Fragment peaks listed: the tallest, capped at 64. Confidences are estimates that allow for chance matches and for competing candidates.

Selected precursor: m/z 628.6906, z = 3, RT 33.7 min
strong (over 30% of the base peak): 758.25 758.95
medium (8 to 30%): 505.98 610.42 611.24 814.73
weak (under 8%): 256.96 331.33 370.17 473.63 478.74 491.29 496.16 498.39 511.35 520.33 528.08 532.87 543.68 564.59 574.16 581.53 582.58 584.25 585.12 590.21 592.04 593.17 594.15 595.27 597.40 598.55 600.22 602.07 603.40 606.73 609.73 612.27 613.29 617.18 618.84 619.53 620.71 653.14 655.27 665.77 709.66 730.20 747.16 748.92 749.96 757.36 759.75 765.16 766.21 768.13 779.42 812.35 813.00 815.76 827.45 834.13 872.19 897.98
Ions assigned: 827.45 -> y8, 758.25 -> y14^2, 505.98 -> y14^3, 814.73 -> y15^2, 370.17 -> b3, 812.35 -> b7-18
Putative IDs:
1) [+42.0106]-VDIPSYLVKPGQTIGVR: high, 85%
2) something else: very low, 15%
Modifications: acetylation on the N-terminus; Mass error: -0.9 ppm; Share of listed intensity explained: 39%; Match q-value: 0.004; From protein: Small ribosomal subunit protein uS4 (rpsD, P21466); Position in protein: 126-142; Taxon: Bacillus subtilis; Stretches of unproven order: V1-D2, P4-K9, P10-R17

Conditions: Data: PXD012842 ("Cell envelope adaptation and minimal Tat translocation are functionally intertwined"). Species: Bacillus subtilis subsp. subtilis. Affinity and gel-filtration purified TatAyCy complex separated by SDS-PAGE; excised band destained, in-gel trypsin digested, peptides eluted by sonication; GeLC-MS/MS on LTQ Orbitrap. Proteolysis: trypsin. Tandem mass spectra were obtained on LTQ Orbitrap by means of CID fragmentation. Low-resolution MS/MS; allow 0.5 m/z on fragment masses.